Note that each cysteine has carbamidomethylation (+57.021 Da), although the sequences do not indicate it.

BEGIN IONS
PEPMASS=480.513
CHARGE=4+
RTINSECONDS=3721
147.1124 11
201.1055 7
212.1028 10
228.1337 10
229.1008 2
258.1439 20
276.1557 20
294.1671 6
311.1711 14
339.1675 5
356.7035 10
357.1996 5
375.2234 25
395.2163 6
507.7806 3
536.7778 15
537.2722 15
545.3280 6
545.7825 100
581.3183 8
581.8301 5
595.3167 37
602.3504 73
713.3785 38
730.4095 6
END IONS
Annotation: [(147.1124, "y1 +K"), (276.1557, "y2 +E"), (375.2234, "y3 +V"), (545.3280, "y5 +GI"), (602.3504, "y6 +G"), (730.4095, "y7 +Q"), (294.1671, "b2 +RH"), (395.2163, "b3 +T"), (545.7825, "b10^2"), (595.3167, "b11^2 +V"), (258.1439, "y2-18"), (713.3785, "y7-17"), (356.7035, "y7-18^2"), (536.7778, "b10-18^2"), (537.2722, "b10-17^2"), (201.1055, "int. PM-28"), (212.1028, "int. PN"), (228.1337, "int. VQ"), (229.1008, "int. PM")]
Top candidate: RHTKPNPMAGVQGGIVEK (near certain, 99%)
Elemental formula: C82H139N27O24S
Matched intensity: 91%
Backbone bonds with an ion: 9 of 17
Protein match: Large ribosomal subunit protein uL24 (rplX, Q88QM4)
Protein's organism: Pseudomonas putida
Precursor neutral mass: 1918.023 Da
Residues whose order the peaks leave open: R1-H2, K4-G10, G14-I15

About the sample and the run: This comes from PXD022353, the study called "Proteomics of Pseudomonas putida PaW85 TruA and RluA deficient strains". Organism: Pseudomonas putida KT2440. Experimental condition: strain: PaW85 (KT2440 isogenic); material: whole cells; genotype: wild type; medium: M9 glucose + casamino acids; time: mid-log phase. Digestion was done with trypsin. The mass spectrometer used for acquisition was LTQ Orbitrap XL.